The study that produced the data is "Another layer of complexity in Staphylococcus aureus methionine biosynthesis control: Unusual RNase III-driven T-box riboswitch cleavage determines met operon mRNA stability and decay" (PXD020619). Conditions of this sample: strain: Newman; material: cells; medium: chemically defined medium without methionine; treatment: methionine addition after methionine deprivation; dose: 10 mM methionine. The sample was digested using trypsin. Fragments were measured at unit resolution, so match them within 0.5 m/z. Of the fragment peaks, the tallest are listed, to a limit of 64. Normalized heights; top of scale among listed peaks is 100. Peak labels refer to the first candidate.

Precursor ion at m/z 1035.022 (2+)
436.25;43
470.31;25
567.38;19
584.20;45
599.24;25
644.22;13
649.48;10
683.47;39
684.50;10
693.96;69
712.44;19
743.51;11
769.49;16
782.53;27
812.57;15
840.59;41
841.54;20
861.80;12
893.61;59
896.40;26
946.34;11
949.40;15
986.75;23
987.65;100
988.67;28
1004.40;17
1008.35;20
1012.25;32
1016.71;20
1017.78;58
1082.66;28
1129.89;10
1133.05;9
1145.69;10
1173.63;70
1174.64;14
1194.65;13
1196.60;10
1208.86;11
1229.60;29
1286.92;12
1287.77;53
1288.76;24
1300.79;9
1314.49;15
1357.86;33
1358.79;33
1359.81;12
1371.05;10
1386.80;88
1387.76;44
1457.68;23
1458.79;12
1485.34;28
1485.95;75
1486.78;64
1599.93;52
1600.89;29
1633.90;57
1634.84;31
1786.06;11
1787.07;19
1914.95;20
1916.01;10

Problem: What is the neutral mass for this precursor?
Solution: That works out to 2068.029 Da: (m/z − 1.00728) × 2.

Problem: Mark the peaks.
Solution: y3 at 470.31, y4 at 584.20, y5 at 683.47, y6 at 782.53, y7 at 896.40, y8 at 1082.66, y9 at 1229.60, y10 at 1300.79, b6 at 769.49, b7 at 840.59, b8 at 987.65, b9 at 1173.63, b10 at 1287.77, b11 at 1386.80, b11(2+) at 693.96, b12 at 1485.95, b12(2+) at 743.51, b13 at 1599.93, b14 at 1786.06, b14(2+) at 893.61, b15 at 1914.95, y4-17 at 567.38, a7 at 812.57, a9 at 1145.69, y5 M+1 at 684.50, b7 M+1 at 841.54, b8 M+1 at 988.67, b9 M+1 at 1174.64, b10 M+1 at 1288.76, b11 M+1 at 1387.76, b12 M+1 at 1486.78, b13 M+1 at 1600.89, b15 M+1 at 1916.01

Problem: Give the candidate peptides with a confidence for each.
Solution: R[Label:13C(6)15N(4)]PDYINAFWNVVNWEK[Label:13C(6)15N(2)], probability 99%

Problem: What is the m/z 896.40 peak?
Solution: The m/z 896.40 peak is y7, meaning the last 7 residues (NVVNWEK), charge 1+.

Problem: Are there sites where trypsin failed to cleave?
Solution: No missed sites.

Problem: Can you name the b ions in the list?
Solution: b6, b7, b8, b9, b10, b11, b12, b13, b14 and b15.